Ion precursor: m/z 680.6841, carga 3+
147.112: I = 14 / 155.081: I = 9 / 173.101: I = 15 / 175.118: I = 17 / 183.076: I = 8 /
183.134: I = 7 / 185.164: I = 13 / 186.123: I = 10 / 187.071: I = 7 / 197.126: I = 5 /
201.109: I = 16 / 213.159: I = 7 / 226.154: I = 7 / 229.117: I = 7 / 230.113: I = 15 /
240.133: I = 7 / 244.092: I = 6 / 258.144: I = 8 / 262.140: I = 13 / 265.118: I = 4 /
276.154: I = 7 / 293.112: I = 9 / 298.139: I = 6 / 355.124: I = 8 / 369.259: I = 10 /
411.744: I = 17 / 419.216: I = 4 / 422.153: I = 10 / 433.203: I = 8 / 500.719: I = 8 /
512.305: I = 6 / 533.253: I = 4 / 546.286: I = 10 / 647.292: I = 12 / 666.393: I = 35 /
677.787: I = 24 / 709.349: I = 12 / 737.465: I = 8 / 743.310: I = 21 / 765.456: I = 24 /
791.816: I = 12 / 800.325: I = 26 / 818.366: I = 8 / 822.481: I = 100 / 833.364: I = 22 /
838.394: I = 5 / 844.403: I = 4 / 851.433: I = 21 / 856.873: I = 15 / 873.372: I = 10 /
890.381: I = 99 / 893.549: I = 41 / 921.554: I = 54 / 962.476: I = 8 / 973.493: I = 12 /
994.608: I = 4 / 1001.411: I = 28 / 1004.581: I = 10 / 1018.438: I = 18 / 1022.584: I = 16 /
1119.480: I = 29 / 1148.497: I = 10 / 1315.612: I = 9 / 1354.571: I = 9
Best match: VIRPAEVGVTQGGENQEEK (confidence 0.99)
Formula: C85H142N26O32
Calculated mass: 2039.0283 Da
Mass error: +1.0 ppm
Explained intensity: 63%
Bond coverage: 13 of 18
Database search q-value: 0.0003
What each peak is: b(8) 822.481; y(8) 890.381; b(9) 921.554; a(9) 893.549; b(6) 666.393; y(10) 1119.480; y(9)-NH3 1001.411; b(7) 765.456; y(7) 833.364; y(9) 1018.438; b(8)^2 411.744; b(10) 1022.584; internal TQ 230.113; y(1) 147.112; a(2) 185.164; y(5) 647.292; b(3) 369.259; b(10)-H2O 1004.581; y(9)-H2O^2 500.719; a(7) 737.465; y(18)-NH3^2 962.476; y(2)-H2O 258.144; internal EV 229.117; y(2) 276.154; internal GE 187.071; b(2) 213.159; internal PAE 298.139; internal EN 244.092; y(4) 533.253

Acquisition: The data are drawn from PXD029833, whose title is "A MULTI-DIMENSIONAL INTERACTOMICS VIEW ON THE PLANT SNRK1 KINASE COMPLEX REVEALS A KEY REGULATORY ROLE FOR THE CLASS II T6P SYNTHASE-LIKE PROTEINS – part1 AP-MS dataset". Sample organism: Arabidopsis thaliana. Protein digestion was performed with trypsin.